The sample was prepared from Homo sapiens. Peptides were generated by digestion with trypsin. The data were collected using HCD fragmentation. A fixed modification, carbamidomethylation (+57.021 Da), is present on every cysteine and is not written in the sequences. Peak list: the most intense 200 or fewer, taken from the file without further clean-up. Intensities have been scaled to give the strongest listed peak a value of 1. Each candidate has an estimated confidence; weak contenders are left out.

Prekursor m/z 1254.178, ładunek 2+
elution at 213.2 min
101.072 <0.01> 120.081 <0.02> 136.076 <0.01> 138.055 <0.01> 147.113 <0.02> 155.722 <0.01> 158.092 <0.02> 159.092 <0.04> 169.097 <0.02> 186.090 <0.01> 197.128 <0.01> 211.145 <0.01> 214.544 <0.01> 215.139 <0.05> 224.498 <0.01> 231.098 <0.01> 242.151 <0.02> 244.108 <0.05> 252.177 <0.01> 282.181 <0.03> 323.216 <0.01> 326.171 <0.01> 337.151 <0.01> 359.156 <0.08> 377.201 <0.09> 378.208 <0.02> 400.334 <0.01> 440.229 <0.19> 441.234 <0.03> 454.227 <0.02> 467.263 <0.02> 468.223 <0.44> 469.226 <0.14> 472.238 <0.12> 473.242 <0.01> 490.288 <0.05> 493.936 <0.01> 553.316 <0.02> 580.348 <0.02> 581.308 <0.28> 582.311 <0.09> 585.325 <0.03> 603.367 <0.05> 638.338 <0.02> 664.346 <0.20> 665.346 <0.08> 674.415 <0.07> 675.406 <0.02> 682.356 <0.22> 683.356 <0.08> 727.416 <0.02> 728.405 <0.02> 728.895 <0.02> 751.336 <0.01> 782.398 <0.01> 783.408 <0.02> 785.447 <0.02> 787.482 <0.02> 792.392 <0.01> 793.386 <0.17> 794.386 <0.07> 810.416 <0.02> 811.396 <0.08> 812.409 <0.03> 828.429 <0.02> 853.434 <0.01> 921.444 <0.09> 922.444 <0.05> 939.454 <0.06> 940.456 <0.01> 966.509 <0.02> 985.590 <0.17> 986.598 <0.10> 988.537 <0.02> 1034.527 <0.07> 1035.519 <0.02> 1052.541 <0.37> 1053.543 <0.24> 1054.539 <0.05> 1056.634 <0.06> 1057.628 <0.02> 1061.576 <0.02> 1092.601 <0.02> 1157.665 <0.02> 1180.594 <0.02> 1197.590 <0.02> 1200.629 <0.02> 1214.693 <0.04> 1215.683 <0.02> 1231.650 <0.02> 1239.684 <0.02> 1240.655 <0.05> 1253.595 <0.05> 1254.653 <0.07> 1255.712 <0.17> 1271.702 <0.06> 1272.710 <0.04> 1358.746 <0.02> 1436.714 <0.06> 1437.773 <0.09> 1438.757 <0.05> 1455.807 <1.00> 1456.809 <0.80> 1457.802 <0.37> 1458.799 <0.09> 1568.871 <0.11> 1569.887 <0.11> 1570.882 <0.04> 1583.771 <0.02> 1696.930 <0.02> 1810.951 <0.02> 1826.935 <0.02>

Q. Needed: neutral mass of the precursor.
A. 2506.341 Da, the result of (m/z minus 1.00728) times 2.

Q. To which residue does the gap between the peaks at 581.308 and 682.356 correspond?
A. They sit 101.048 apart, and that matches threonine (T) (residue mass 101.048).

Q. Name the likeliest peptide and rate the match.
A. [-17.0265]-QIGWLTEQLPSGGTAPTLALLTEK
Match probability: 0.99

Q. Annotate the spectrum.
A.
1455.807 → y15
1456.809 → y15 isotope
468.223 → b4
1457.802 → y15 2nd isotope
1052.541 → b9
581.308 → b5
1053.543 → b9 isotope
682.356 → b6
664.346 → b6-H2O
440.229 → a4
793.386 → b7-H2O
985.590 → y9
469.226 → b4 isotope
472.238 → LTEQ internal
1568.871 → y16
1569.887 → y16 isotope
986.598 → y9 isotope
582.311 → b5 isotope
921.444 → b8-H2O
1437.773 → y15-H2O
377.201 → y3
1458.799 → y15 3rd isotope
811.396 → b7
665.346 → b6-H2O isotope
683.356 → b6 isotope
359.156 → TEQ internal
794.386 → b7-H2O isotope
674.415 → y6
1034.527 → b9-H2O
1056.634 → y10
939.454 → b8
1271.702 → y13
490.288 → y4
1438.757 → y15-NH3
922.444 → b8-H2O isotope
603.367 → y5
244.108 → GW internal
215.139 → LT internal
1054.539 → b9 2nd isotope
1570.882 → y16 2nd isotope
1214.693 → y12
1272.710 → y13 isotope
159.092 → immonium W
441.234 → a4 isotope
1057.628 → y10 isotope
553.316 → a5
728.405 → y15++
1696.930 → y17
1157.665 → y11
169.097 → AP internal
1358.746 → y14
378.208 → y3 isotope
147.113 → y1
787.482 → y7
242.151 → QL internal
940.456 → b8 isotope
231.098 → TE internal
473.242 → LTEQ internal isotope
211.145 → LP internal
197.128 → a2
101.072 → immonium Q

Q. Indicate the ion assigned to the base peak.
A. That's y15 at m/z 1455.807, in other words the last 15 residues (PSGGTAPTLALLTEK), charge 1+.